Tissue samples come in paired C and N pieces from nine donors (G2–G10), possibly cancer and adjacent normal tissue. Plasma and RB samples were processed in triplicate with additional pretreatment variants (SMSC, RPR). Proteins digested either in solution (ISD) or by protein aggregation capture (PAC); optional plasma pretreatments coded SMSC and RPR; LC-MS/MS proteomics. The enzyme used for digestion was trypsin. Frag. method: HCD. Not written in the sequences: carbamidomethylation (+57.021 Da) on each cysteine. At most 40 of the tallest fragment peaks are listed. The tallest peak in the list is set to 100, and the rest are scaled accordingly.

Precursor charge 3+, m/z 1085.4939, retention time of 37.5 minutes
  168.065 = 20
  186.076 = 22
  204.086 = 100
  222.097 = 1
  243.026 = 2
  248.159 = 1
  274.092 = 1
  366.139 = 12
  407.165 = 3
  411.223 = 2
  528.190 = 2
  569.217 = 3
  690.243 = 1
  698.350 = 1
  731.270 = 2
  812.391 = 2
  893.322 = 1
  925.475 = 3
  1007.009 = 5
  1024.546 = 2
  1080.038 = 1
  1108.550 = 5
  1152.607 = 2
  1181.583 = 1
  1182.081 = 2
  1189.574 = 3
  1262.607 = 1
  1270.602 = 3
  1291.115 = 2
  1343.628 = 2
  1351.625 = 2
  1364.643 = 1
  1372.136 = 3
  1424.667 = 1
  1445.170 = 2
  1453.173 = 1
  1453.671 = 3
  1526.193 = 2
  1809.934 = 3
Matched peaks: [(248.159, "y2+"), (411.223, "y3+"), (698.350, "y5+"), (812.391, "y6+"), (925.475, "y7+"), (1024.546, "y8+"), (1152.607, "y9+"), (168.065, "HexNAc-2H2O oxonium"), (186.076, "HexNAc-H2O oxonium"), (204.086, "HexNAc oxonium"), (366.139, "HexHexNAc oxonium"), (528.190, "Hex2HexNAc oxonium"), (1007.009, "Y1++"), (1080.038, "Y1+Fuc++"), (1108.550, "Y2++"), (1181.583, "Y2+Fuc++"), (1189.574, "Y3++"), (1270.602, "Y4++"), (1351.625, "Y5++"), (1809.934, "Y0+"), (1182.081, "Y2+Fuc++ 13C")]
Candidates, best first:
  LN(HexNAc4Hex3Fuc1)DTTLQVLNTWYTK | 90%
Modified residues: an N-glycan of composition HexNAc4Hex3Fuc1 on N2 | Elemental formula: C138H220N24O65 | Monoisotopic mass: 3253.4647 Da | Error: -1.5 ppm | Matched intensity: 86% | Bond coverage: 7 of 14